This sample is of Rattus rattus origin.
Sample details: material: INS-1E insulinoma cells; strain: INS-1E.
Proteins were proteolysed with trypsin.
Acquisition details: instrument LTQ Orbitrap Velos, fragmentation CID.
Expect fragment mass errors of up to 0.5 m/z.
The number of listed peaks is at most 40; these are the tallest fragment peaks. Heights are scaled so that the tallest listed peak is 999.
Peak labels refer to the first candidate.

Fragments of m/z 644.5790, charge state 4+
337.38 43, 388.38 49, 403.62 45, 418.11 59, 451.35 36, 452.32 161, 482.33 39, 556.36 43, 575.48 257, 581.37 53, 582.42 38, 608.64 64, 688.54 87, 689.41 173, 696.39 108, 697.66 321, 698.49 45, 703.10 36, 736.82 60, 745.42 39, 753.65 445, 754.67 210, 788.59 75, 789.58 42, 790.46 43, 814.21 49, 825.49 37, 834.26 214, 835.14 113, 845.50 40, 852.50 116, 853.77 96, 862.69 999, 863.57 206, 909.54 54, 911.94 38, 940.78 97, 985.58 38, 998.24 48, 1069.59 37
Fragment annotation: 482.33: y5++ | 697.66: y9++ | 834.26: y11++ | 862.69: y12++ | 575.48: y12+++ | 940.78: y14++ | 998.24: y15++ | 452.32: b1 | 581.37: b2 | 696.39: b3 | 852.50: b5 | 909.54: b6 | 1069.59: b7 | 688.54: y9-H2O++ | 853.77: y12-H2O++ | 753.65: y10++ or b4
Ranking:
1. (+304.21)-M(+15.99)EDGVGC(+57.02)LETAEEAK(+304.21)RR [high]
Calculated monoisotopic mass: 2574.2991 Da
Share of listed intensity explained: 66%
Bonds covered: 8 of 16
Neutral mass: 2574.287 Da